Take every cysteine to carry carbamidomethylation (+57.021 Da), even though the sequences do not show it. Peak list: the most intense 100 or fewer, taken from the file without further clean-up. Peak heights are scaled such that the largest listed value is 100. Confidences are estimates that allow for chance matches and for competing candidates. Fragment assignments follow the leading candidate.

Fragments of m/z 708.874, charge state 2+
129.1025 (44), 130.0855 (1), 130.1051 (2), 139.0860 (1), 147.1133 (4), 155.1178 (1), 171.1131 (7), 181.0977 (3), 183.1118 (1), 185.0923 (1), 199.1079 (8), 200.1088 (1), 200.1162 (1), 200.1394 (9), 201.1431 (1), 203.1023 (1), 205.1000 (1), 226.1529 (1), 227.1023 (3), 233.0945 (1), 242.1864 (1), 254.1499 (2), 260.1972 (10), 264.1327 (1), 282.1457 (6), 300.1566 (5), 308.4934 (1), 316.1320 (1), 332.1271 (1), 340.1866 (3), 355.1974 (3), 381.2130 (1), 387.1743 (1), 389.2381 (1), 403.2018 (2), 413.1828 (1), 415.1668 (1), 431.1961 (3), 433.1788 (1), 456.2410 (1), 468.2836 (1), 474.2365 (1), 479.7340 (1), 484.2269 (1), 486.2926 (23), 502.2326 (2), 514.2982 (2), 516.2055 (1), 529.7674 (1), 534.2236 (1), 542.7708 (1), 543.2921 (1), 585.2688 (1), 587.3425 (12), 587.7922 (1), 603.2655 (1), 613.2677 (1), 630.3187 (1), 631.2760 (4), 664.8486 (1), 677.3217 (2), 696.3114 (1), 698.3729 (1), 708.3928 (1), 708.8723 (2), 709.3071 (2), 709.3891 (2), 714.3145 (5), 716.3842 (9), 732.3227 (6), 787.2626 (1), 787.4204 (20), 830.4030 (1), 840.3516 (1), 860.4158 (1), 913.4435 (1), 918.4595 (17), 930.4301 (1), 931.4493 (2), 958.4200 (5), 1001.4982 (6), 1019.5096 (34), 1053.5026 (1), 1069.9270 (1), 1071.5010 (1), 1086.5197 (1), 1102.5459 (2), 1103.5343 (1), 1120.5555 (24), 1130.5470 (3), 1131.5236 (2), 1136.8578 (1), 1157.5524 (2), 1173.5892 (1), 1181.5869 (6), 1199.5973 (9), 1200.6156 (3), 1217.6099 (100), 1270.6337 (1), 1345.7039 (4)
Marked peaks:
y1 +K	147.1133
y2 +L	260.1972
y3 +E	389.2381
y4 +P	486.2926
y5 +T	587.3425
y6 +E	716.3842
y7 +A	787.4204
y8 +M	918.4595
y9 +T	1019.5096
y10 +T	1120.5555
y11 +P	1217.6099
y12 +K	1345.7039
b2 +AK	200.1394
b8	830.4030
b9 +T	931.4493
b11 +PE	1157.5524
b12 +L	1270.6337
y1-H2O	129.1025
y1-NH3	130.0855
y2-H2O	242.1864
y4-H2O	468.2836
y6-H2O	698.3729
y9-H2O	1001.4982
y10-H2O	1102.5459
y10-NH3	1103.5343
y11-H2O	1199.5973
y12-NH3²⁺	664.8486
b2-NH3	183.1118
b4-NH3	381.2130
b9-H2O	913.4435
parent²⁺	708.8723
int PT-CO	171.1131
int PT-H2O	181.0977
int TT-H2O	185.0923
int PT	199.1079
int TT	203.1023
int TM-CO	205.1000
int PE	227.1023
int TM	233.0945
int PTT-H2O	282.1457
int PTT	300.1566
int MAE	332.1271
int PEL	340.1866
int PTTM	431.1961
int TMAE	433.1788
int PTTMA	502.2326
int PTTMAE	631.2760
y1-H2O iso1	130.1051
int PT iso1	200.1088
b2 iso1	201.1431
Candidate: AKPTTMAETPELK
Match probability: 99%
Formula: C61H105N15O21S | Monoisotopic mass: 1415.7330 Da | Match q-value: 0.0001 | Protein: LIM and SH3 domain protein Lasp (LOC113500321, A0A7E5W8R7) | Measured neutral mass: 1415.733 Da

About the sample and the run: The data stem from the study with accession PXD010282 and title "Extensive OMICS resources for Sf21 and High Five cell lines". Species in the dataset: Spodoptera frugiperda and Trichoplusia ni. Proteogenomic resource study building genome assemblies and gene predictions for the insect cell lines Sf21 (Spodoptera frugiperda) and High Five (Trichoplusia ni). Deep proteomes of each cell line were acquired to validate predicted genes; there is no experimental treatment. Conditions of this sample: strain: High Five; material: cells; extract: tryptic peptides, high pH reversed-phase prefractionated; method: MaxQuant Andromeda peak list, HCD FTMS. Protease: trypsin. Peaks come from MaxQuant's processed lists, in which most multiply charged fragments are given as 1+.